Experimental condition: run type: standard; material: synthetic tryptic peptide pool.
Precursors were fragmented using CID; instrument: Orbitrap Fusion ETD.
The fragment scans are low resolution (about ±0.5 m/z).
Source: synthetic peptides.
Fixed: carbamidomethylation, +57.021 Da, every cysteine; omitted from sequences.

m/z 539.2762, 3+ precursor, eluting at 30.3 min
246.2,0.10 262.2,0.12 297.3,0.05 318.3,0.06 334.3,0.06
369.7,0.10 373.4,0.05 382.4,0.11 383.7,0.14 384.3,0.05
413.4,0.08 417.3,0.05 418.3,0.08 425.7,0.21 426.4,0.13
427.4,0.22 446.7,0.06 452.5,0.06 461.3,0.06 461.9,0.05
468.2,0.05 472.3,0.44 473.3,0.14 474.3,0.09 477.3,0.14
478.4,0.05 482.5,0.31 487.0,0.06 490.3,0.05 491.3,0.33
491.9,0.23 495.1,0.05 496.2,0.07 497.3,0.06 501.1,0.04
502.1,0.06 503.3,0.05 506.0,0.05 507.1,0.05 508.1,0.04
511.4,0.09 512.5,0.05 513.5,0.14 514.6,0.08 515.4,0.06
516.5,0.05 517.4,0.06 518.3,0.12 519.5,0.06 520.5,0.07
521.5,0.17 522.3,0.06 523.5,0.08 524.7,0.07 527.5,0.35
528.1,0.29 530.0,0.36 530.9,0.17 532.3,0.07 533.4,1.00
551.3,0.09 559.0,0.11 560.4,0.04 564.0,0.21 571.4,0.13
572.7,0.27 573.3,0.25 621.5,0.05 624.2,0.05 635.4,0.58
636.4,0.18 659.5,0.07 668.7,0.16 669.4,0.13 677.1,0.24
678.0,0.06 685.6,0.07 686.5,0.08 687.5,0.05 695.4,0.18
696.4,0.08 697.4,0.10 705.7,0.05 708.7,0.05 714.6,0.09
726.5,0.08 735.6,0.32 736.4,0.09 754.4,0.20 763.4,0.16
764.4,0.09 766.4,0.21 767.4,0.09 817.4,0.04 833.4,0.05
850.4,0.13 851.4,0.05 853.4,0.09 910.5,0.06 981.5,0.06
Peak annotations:
  246.2 y2
  382.4 y6^2
  383.7 b6^2
  418.3 b7-H2O^2
  425.7 y7^2
  427.4 b7^2
  461.3 y8^2
  472.3 y4
  473.3 y4 isotope
  482.5 b8-H2O^2
  491.3 b8^2
  532.3 b4
  533.4 precursor-H2O^3
  564.0 b9-H2O^2
  572.7 b9^2
  635.4 y5
  636.4 y5 isotope
  695.4 b5
  696.4 b5 isotope
  735.6 b12^2
  763.4 y6
  764.4 y6 isotope
  766.4 b6
  767.4 b6 isotope
  850.4 y7
  851.4 y7 isotope
  853.4 b7
  981.5 b8
Possible sequences:
  LRDFYASQYPEVK - 99%
PTMs: none; Molecular formula: C75H110N18O22; Error: +1.6 ppm; Explained intensity: 46%; Measured neutral mass: 1614.807 Da; Cleavage: one end was not made by the enzyme